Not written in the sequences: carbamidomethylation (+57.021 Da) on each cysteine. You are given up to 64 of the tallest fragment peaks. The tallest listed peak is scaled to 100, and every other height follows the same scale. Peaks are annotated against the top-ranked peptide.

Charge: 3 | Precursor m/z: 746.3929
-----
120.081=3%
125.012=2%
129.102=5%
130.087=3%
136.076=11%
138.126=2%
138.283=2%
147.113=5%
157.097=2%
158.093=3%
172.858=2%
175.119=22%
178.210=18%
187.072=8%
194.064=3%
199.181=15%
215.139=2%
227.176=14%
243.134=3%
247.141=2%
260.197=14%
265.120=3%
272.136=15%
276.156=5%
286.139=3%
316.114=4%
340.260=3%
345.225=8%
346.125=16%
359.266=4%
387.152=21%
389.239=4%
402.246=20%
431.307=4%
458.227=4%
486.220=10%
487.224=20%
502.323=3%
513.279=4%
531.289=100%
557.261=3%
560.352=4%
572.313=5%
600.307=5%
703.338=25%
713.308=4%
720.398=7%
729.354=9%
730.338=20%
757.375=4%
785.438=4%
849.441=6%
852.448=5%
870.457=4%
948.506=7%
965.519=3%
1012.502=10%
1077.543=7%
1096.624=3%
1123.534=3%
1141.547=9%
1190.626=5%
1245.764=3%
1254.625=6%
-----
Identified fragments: 129.102 [y1-18]; 130.087 [y1-17]; 136.076 [imm. Y]; 147.113 [y1]; 199.181 [a2]; 227.176 [b2]; 276.156 [y2]; 316.114 [int GEE]; 340.260 [b3]; 346.125 [int EES]; 389.239 [y3]; 502.323 [y4]; 720.398 [y6]; 785.438 [y7-64]; 849.441 [y7]; 852.448 [b9-18]; 870.457 [b9]; 948.506 [y8-64]; 1012.502 [y8]; 1077.543 [y9-64]; 1096.624 [b11]; 1123.534 [y9-18]; 1141.547 [y9]; 1190.626 [y10-64]; 1254.625 [y10]
Interpretation: IILAGGEESLIEYEAM(ox)ILEK (prob. 0.99)
Molecular formula: C100H165N21O34S
Matched intensity: 30%
Backbone bonds with an ion: 12 of 19
Precursor neutral mass: 2236.157 Da
Stretches of unproven order: A4-S9, A15-M16

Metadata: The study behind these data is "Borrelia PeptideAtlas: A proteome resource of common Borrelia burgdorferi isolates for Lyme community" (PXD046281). This sample is of Borreliella burgdorferi origin. Sample details: run type: fraction series; strain: B31-5A4; extract: total proteome, high pH reversed-phase fractionation; fraction: fraction 1.